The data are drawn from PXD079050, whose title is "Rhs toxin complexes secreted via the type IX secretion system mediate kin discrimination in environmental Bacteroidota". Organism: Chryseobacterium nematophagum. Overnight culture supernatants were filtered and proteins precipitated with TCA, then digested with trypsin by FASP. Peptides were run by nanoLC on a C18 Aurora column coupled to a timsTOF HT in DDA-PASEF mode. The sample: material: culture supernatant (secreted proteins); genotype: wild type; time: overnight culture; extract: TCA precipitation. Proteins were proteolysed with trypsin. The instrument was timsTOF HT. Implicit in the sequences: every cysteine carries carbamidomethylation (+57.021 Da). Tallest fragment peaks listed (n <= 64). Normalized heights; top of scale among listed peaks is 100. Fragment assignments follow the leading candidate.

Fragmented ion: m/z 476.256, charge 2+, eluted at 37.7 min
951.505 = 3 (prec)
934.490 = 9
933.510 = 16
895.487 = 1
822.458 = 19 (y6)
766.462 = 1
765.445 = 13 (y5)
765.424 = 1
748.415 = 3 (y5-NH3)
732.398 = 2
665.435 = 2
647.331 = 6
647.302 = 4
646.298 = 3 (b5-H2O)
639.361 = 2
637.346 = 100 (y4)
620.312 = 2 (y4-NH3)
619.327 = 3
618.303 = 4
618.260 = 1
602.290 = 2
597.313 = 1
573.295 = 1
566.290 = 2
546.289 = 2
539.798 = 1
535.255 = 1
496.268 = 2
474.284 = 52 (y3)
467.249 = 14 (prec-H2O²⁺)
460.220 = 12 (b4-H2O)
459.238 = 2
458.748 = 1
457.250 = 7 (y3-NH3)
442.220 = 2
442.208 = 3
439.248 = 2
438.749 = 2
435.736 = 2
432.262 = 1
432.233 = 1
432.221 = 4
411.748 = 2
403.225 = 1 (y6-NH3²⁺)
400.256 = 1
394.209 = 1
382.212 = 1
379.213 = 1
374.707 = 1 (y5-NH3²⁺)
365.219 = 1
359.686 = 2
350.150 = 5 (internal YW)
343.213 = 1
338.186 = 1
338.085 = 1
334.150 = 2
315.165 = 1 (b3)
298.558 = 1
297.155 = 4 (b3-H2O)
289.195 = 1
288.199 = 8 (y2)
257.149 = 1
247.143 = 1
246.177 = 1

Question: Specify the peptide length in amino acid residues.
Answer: 7 amino acid residues.

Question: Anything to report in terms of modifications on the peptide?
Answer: No, nothing to report.

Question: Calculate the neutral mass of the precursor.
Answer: The value is 950.497 Da, the product of (m/z − 1.00728) and 2.

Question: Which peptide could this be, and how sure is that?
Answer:
#1 EGKYWLR - 99%

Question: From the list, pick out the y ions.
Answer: y2, y3, y4, y5 and y6.